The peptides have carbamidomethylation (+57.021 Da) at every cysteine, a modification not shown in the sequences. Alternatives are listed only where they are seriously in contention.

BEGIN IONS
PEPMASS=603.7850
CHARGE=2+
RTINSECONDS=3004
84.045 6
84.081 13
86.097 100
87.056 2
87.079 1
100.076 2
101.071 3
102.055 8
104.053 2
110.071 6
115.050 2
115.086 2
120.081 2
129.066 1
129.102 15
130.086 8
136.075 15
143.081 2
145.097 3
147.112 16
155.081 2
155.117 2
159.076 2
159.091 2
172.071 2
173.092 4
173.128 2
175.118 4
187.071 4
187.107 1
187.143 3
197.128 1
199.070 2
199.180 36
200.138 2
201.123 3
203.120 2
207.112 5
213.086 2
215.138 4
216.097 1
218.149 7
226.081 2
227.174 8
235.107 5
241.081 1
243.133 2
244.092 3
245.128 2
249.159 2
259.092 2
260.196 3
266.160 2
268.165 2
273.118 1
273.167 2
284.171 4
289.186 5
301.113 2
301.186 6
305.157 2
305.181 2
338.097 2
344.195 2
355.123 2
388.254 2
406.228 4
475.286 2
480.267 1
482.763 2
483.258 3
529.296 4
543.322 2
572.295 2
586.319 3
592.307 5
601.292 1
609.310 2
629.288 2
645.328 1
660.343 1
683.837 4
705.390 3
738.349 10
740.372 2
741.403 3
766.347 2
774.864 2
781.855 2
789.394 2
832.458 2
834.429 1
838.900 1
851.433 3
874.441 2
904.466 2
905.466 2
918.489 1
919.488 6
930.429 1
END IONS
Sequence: ENEEIWTSAK
Chance of being right: 0.99
Mods: none; Formula: C52H79N13O20; Monoisotopic mass: 1205.5564 Da; Error: -0.8 ppm; From protein: Lectin-like (LOC115570441, A0A671XZN5); Residues: 102-111; Protein's organism: Sparus aurata; Observed mass: 1205.555 Da
Ion assignments: {"y1": 147.112, "y2": 218.149, "y3": 305.181, "y4": 406.228, "y5": 592.307, "y6": 705.390, "y7": 834.429, "b2": 244.092, "y1-H2O": 129.102, "y1-NH3": 130.086, "y2-H2O": 200.138, "y2-NH3": 201.123, "y6-H2O(2+)": 344.195, "b2-H2O": 226.081, "b3-H2O": 355.123, "a1": 102.055, "a2": 216.097, "imm(E-H2O)": 84.045, "imm(K-NH3)": 84.081, "imm(L/I)": 86.097, "imm(N)": 87.056, "imm(W)": 159.091}

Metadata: The sample is from Sparus aurata. Sample conditions: material: skin mucus; treatment: hypoxia. Proteolytic enzyme: trypsin. What were the spectra measured on? Q Exactive.